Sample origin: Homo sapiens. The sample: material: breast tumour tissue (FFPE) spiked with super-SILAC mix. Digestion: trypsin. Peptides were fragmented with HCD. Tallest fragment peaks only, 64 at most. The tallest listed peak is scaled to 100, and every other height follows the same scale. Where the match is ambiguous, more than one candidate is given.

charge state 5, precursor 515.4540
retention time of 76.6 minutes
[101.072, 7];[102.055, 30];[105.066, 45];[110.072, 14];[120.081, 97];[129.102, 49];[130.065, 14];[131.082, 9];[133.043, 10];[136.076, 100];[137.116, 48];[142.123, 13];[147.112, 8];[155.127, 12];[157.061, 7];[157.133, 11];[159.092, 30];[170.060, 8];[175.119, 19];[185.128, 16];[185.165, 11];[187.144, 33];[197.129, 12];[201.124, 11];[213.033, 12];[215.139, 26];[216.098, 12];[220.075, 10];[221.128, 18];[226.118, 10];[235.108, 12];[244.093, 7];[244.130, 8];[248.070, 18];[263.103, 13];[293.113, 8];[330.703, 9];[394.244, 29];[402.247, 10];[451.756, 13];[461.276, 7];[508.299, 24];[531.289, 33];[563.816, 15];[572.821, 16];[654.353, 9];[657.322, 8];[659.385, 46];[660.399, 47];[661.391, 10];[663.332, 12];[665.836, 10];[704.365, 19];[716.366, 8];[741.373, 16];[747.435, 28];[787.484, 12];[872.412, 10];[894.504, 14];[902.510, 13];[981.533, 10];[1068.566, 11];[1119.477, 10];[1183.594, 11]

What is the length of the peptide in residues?
It contains 20 residues.

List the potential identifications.
SC[+57.0215]SQEERIEFYELDKKENIR, probability 99%

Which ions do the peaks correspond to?
y1 +R 175.119 | y3 +NI 402.247 | y4 +E 531.289 | y5 +K 659.385 | y6 +K 787.484 | y6^2 394.244 | y7 +D 902.510 | y7^2 451.756 | y8^2 +L 508.299 | y9^2 +E 572.821 | y10^2 +Y 654.353 | y16^3 704.365 | b2 +SC[+57.0215] 248.070 | b9 1119.477 | y9-H2O^2 563.816 | a2 220.075 | int(SQ) 216.098 | int(EN) 244.093 | int(DK) 244.130 | int(YE) 293.113 | Imm-Q 101.072 | Imm-E 102.055 | Imm-F 120.081 | Imm-C(cam) 133.043 | Imm-Y 136.076